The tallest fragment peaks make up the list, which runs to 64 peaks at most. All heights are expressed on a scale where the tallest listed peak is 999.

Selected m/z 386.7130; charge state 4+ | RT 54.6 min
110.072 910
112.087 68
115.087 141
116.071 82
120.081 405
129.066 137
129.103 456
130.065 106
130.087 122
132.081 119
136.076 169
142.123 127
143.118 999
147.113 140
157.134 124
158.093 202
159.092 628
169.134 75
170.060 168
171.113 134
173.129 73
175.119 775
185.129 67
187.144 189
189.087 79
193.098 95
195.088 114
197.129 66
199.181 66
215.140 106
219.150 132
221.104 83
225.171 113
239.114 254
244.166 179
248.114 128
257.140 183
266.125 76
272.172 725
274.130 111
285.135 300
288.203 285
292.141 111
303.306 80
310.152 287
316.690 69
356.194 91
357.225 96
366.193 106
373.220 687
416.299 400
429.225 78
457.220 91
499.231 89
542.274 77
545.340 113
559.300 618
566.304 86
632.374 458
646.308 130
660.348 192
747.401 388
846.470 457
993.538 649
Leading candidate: AGIATHFVDSEKLR (0.99)
PTMs: none
Elemental formula: C68H110N20O21
Theoretical neutral mass: 1542.8154 Da
Precursor error: +4.8 ppm
Intensity explained: 40%
Cleavages seen: 9 of 13
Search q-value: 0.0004
Protein match: 3-hydroxyisobutyryl-CoA hydrolase, mitochondrial (Hibch, Q8QZS1)
Organism: Mus musculus
Observed mass: 1542.823 Da
Order not fixed by the main ion series: A1-G2, I3-H6
What each peak is: 110.072 [imm. H], 175.119 [y1], 993.538 [y8], 632.374 [y5], 846.470 [y7], 120.081 [imm. F], 416.299 [y3], 747.401 [y6], 310.152 [ATH internal], 288.203 [y2], 158.093 [y1-NH3], 129.066 [b2], 545.340 [y4], 292.141 [ATH-H2O internal], 457.220 [ATHF internal], 499.231 [HFVD internal], 316.690 [y5++], 112.087 [imm. R-NH3]

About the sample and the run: Sample from Mus musculus. AT2 cells isolated, proteins extracted by MPLEx, reduced, alkylated, trypsin digested, C18 desalted; nanoLC (70 cm C18) on Q Exactive HF-X, data-dependent HCD, label-free. Sample details: strain: C57BL/6J; material: isolated lung alveolar type 2 cells; genotype: wild type (WT/CreERT). Proteins were subjected to digestion with trypsin. MS/MS fragmentation: HCD.